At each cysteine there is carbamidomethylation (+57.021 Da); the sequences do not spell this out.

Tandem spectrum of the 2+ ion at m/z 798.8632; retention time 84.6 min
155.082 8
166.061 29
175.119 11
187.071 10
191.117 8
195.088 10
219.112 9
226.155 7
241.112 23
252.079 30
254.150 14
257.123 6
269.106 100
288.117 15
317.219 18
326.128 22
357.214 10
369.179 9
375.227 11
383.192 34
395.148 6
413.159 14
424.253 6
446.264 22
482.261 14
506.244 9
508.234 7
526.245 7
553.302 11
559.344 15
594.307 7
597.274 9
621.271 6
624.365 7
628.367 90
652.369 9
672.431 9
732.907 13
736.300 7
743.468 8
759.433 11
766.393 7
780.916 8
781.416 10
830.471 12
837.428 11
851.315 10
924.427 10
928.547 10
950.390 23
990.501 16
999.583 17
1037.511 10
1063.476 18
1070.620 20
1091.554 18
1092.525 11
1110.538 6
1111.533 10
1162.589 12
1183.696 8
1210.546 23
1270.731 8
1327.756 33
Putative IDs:
1) GETVFIVDDDEAMR, probability 90%
PTMs: none; Formula: C67H105N17O26S; Mass error: -1.2 ppm; Intensity explained: 14%; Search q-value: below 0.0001; Taxon: Cupriavidus metallidurans; Order taken from the database: G1-E2, E11-M13
Fragment annotation:
y1: 175.119
b2: 187.071
b3: 288.117
b4-H2O: 369.179
y4: 506.244
y5: 621.271
y6: 736.300
y7: 851.315
y8: 950.390
y9: 1063.476
y10: 1210.546
Likely co-fragmented peptide: MHGSLAANAALLEGIK [z=2] - b2 269.106, y3 317.219, b3 326.128, b4 413.159, y4 446.264, b5 526.245, y5 559.344, y6 672.431, y7 743.468, y9 928.547, y10 999.583, y11 1070.620, y14 1327.756

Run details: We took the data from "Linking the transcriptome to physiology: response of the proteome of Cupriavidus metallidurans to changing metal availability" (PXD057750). organism=Cupriavidus metallidurans CH34. The proteins underwent trypsin digestion. Mass spectrometer Orbitrap Exploris 480, fragmentation HCD.